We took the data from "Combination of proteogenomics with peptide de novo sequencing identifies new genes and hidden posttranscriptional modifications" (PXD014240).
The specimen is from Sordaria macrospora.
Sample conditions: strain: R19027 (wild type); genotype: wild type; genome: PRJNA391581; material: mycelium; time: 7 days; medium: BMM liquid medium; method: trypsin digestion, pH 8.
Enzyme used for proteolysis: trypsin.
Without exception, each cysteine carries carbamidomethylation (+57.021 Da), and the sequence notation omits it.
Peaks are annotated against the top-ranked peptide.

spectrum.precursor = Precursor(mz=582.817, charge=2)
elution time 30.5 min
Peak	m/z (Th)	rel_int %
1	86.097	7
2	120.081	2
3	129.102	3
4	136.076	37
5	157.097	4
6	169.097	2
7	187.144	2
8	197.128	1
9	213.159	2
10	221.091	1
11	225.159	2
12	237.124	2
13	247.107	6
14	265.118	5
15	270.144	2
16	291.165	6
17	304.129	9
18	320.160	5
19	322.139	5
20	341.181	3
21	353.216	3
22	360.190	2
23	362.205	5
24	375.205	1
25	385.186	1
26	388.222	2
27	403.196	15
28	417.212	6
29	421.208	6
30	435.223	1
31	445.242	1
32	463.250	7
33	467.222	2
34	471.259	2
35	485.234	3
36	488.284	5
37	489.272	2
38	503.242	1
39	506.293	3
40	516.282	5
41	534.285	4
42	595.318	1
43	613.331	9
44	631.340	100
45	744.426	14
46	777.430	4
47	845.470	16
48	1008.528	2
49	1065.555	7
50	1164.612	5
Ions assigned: 291.17 y3+ +GSK, 362.21 y4+ +A, 463.25 y5+ +T, 744.43 y8+ +IPA, 845.47 y9+ +T, 1008.53 y10+ +Y, 1065.56 y11+ +G, 157.10 b2+ +VG, 320.16 b3+ +Y, 421.21 b4+ +T, 631.34 b6+ +IP, 445.24 y5-H2O+, 403.20 b4-H2O+, 516.28 b5-H2O+, 613.33 b6-H2O+, 129.10 a2+, 169.10 internal PA, 221.09 internal GY, 237.12 internal YT-CO, 247.11 internal YT-H2O, 265.12 internal YT, 270.14 internal PAT, 304.13 internal GYT-H2O, 322.14 internal GYT, 341.18 internal PATA, 435.22 internal GYTI, 485.23 internal PATAGS, 86.10 L/I immonium, 136.08 Y immonium
Candidates:
* VGYTIPATAGSK	99%
Modifications: none
Molecular formula: C52H85N13O17
Calculated monoisotopic mass: 1163.6186 Da
Bond coverage: 8 of 11
Protein match: lytic cellulose monooxygenase (C4-dehydrogenating) (SMACR_01808, A0A8S9A2X0)
Precursor neutral mass: 1163.619 Da
Residues whose order the peaks leave open: I5-P6, G10-K12